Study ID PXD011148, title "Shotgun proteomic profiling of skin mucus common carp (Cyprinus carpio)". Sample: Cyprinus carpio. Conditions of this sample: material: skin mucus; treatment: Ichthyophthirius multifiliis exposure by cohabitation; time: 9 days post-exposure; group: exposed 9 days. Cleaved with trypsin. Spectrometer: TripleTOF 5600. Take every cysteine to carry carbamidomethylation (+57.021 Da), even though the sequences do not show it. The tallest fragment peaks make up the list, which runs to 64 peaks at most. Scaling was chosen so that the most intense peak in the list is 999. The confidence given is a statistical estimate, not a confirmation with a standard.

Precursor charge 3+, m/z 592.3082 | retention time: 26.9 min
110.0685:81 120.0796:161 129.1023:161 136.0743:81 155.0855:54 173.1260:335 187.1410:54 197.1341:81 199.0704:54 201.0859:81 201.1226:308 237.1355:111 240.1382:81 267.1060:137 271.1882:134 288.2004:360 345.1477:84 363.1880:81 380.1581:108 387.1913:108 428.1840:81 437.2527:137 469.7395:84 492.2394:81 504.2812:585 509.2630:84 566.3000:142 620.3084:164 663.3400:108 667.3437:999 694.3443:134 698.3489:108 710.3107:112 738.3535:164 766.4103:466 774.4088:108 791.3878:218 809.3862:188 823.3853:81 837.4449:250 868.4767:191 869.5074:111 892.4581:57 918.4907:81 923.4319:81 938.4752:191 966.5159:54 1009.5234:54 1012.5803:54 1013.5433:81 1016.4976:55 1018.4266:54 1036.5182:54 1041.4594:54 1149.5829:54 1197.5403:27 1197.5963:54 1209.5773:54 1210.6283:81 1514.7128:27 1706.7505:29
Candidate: SLVHEKDEAVYSEIR - 90%
Formula: C77H123N21O27 | Theoretical neutral mass: 1773.8897 Da | Error: +7.3 ppm | Matched intensity: 52% | Backbone bonds with an ion: 9 of 14 | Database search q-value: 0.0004 | From protein: Proteasome activator complex subunit 2 (LOC109073385, A9LRY8) | Residues: 194-208 | Species: Cyprinus carpio | Neutral mass: 1773.903 Da | Stretches of unproven order: S1-L2, K6-E8, S12-E13, I14-R15
Matched peaks:
110.0685 81 imm(H)
120.0796 161 ?
129.1023 161 ?
136.0743 81 imm(Y)
155.0855 54 ?
173.1260 335 a2
187.1410 54 ?
197.1341 81 ?
199.0704 54 ?
201.0859 81 int(EA)
201.1226 308 b2
237.1355 111 int(VH)
240.1382 81 ?
267.1060 137 ?
271.1882 134 ?
288.2004 360 y2
345.1477 84 ?
363.1880 81 ?
380.1581 108 ?
387.1913 108 ?
428.1840 81 ?
437.2527 137 b4
469.7395 84 b8++
492.2394 81 ?
504.2812 585 y4
509.2630 84 ?
566.3000 142 b5
620.3084 164 ?
663.3400 108 ?
667.3437 999 y5
694.3443 134 ?
698.3489 108 ?
710.3107 112 ?
738.3535 164 y12++
766.4103 466 y6
774.4088 108 ?
791.3878 218 ?
809.3862 188 ?
823.3853 81 ?
837.4449 250 y7
868.4767 191 ?
869.5074 111 ?
892.4581 57 ?
918.4907 81 ?
923.4319 81 ?
938.4752 191 b8
966.5159 54 ?
1009.5234 54 ?
1012.5803 54 ?
1013.5433 81 ?
1016.4976 55 ?
1018.4266 54 ?
1036.5182 54 ?
1041.4594 54 ?
1149.5829 54 ?
1197.5403 27 ?
1197.5963 54 ?
1209.5773 54 ?
1210.6283 81 ?
1514.7128 27 ?
1706.7505 29 ?